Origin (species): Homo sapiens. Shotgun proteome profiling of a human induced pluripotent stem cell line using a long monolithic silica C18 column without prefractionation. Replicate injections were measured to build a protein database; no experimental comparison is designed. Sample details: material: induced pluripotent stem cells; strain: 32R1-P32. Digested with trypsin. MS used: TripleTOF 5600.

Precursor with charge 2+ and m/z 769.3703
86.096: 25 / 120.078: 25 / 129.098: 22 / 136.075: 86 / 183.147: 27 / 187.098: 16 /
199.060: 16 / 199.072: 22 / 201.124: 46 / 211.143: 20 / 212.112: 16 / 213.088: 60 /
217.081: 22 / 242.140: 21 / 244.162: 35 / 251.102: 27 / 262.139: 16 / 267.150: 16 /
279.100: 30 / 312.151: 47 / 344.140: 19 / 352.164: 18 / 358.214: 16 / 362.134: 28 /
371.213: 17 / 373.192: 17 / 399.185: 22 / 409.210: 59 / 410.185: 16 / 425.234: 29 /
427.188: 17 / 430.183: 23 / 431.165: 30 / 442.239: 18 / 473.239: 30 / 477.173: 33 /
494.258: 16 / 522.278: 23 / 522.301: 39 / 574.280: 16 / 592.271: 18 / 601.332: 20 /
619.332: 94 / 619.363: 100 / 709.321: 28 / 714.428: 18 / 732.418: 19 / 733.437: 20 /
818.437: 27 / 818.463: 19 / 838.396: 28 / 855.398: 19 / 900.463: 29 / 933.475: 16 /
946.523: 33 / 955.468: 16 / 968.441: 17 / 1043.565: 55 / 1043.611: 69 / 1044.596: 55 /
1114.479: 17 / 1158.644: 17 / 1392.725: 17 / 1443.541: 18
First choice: ESYDPDVIPLFDK (near certain)
Modified residues: none | Formula: C71H104N14O24 | Theoretical neutral mass: 1536.7348 Da | Intensity explained: 26% | Backbone bonds with an ion: 7 of 12 | Protein match: Biorientation of chromosomes in cell division protein 1-like 1 (BOD1L1, Q8NFC6) | Residues: 1294-1306 | Organism: Homo sapiens | Precursor neutral mass: 1536.726 Da | Residues whose order the peaks leave open: E1-S2, Y3-D4, D6-V7, I8-P9, D12-K13
Peak assignments: Imm-L/I 86.096, Imm-Y 136.075, b2-H2O 199.072, b2 217.081, y2 262.139, internal PLF 358.214, b3-H2O 362.134, y3 409.210, internal PLFD 473.239, y4 522.301, y5-H2O 601.332, y6-H2O 714.428, y6 732.418, y8 946.523, y9 1043.565